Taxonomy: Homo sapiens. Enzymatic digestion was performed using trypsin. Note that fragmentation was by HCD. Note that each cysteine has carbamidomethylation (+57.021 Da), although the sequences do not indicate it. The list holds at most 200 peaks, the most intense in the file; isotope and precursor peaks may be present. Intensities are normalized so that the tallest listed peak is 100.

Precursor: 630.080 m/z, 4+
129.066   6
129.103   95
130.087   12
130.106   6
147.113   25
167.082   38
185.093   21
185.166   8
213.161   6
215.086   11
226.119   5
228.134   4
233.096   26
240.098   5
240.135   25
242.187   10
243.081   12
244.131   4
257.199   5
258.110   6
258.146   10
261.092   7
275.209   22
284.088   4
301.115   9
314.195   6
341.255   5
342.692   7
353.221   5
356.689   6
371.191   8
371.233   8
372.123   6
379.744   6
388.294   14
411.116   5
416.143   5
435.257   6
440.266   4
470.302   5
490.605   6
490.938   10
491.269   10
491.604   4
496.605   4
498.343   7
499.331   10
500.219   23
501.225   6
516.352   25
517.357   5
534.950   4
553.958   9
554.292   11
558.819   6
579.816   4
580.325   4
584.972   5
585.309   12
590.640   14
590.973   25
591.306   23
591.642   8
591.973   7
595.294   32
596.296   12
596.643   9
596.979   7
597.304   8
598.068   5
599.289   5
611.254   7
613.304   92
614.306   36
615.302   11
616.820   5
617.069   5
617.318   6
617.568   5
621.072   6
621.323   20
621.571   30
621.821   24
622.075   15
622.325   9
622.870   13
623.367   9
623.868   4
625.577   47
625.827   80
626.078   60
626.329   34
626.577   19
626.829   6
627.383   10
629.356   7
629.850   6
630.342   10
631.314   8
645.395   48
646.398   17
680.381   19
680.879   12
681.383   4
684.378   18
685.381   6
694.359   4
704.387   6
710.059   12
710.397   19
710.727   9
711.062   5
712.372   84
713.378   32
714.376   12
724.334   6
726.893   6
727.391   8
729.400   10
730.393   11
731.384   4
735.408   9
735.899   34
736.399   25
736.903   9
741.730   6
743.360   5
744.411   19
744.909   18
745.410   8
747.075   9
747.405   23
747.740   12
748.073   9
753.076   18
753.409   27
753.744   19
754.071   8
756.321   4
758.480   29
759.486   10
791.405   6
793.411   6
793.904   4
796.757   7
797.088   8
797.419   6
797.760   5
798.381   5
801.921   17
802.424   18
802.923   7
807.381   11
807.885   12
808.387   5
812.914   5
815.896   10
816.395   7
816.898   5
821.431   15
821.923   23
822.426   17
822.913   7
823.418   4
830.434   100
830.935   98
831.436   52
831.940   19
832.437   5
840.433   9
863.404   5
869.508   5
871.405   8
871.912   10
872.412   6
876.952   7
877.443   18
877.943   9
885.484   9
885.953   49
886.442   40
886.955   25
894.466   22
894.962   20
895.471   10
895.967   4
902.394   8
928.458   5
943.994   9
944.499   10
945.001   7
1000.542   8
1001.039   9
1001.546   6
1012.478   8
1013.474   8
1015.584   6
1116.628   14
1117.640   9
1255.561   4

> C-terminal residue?
That is lysine (K).

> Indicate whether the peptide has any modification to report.
No, there is none to report.

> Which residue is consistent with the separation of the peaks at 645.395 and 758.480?
The residue matching the gap of 113.085 is leucine or isoleucine (L/I), residue mass 113.084.

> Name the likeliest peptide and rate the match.
EMEKLVQGDQDKTEQLEQLKK
Assignment confidence: high

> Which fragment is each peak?
129.103: y_1-H2O
130.087: y_1-NH3
130.106: y_1-H2O iso1
147.113: y_1
185.166: internal-LV-CO
213.161: internal-LV
228.134: internal-VQ
233.096: a_2
240.098: internal-EQ-H2O
240.135: internal-EK-H2O
242.187: internal-KL
243.081: b_2-H2O
244.131: internal-DK
257.199: y_2-H2O
258.110: internal-EQ
258.146: internal-EK
261.092: b_2
275.209: y_2
301.115: internal-QGD
314.195: y_5-H2O++
341.255: internal-KLV
356.689: b_6-H2O++
371.191: internal-EQL
371.233: y_6-NH3++
372.123: b_3-H2O
379.744: y_6++
388.294: y_3
416.143: internal-GDQD
435.257: y_7-NH3++
470.302: internal-EKLV
496.605: y_12+++
498.343: y_4-H2O
499.331: y_4-NH3
500.219: b_4-H2O
501.225: b_4-H2O iso1
516.352: y_4
517.357: y_4 iso1
534.950: y_13+++
553.958: y_14+++
554.292: y_14+++ iso1
558.819: y_9++
596.643: y_15+++
596.979: y_15+++ iso1
613.304: b_5-H2O
614.306: b_5-H2O iso1
622.870: y_10++
623.367: y_10++ iso1
623.868: y_10++ iso2
625.577: prec-H2O++++
625.827: prec-NH3++++
626.078: prec-NH3++++ iso1
626.329: prec-NH3++++ iso2
626.577: prec-NH3++++ iso3
627.383: y_5-H2O
645.395: y_5
646.398: y_5 iso1
680.381: y_11++
680.879: y_11++ iso1
681.383: y_11++ iso2
710.059: y_18+++
710.397: y_18+++ iso1
710.727: y_18+++ iso2
711.062: y_18+++ iso3
712.372: b_6-H2O
713.378: b_6-H2O iso1
714.376: b_6-H2O iso2
735.408: y_12-H2O++
735.899: y_12-NH3++
736.399: y_12-NH3++ iso1
736.903: y_12-NH3++ iso2
744.411: y_12++
744.909: y_12++ iso1
745.410: y_12++ iso2
753.076: y_19+++
753.409: y_19+++ iso1
753.744: y_19+++ iso2
758.480: y_6
759.486: y_6 iso1
793.411: y_13-NH3++
796.757: y_20+++
797.088: y_20+++ iso1
797.419: y_20+++ iso2
797.760: y_20+++ iso3
801.921: y_13++
802.424: y_13++ iso1
802.923: y_13++ iso2
807.381: b_14-H2O++
807.885: b_14-H2O++ iso1
808.387: b_14-H2O++ iso2
821.431: y_14-H2O++
821.923: y_14-NH3++
822.426: y_14-NH3++ iso1
830.434: y_14++
830.935: y_14++ iso1
831.436: y_14++ iso2
831.940: y_14++ iso3
840.433: b_7-H2O
869.508: y_7-NH3
871.405: b_15-H2O++
871.912: b_15-H2O++ iso1
872.412: b_15-H2O++ iso2
885.953: y_15-NH3++
894.466: y_15++
894.962: y_15++ iso1
895.471: y_15++ iso2
895.967: y_15++ iso3
943.994: y_16++
944.499: y_16++ iso1
945.001: y_16++ iso2
1000.542: y_17++
1001.039: y_17++ iso1
1001.546: y_17++ iso2
1012.478: b_9-H2O
1013.474: b_9-H2O iso1
1015.584: y_8
1116.628: y_9
1117.640: y_9 iso1
1255.561: b_11-H2O

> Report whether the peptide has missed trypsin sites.
Missed after K4, K12 and K20; count 3.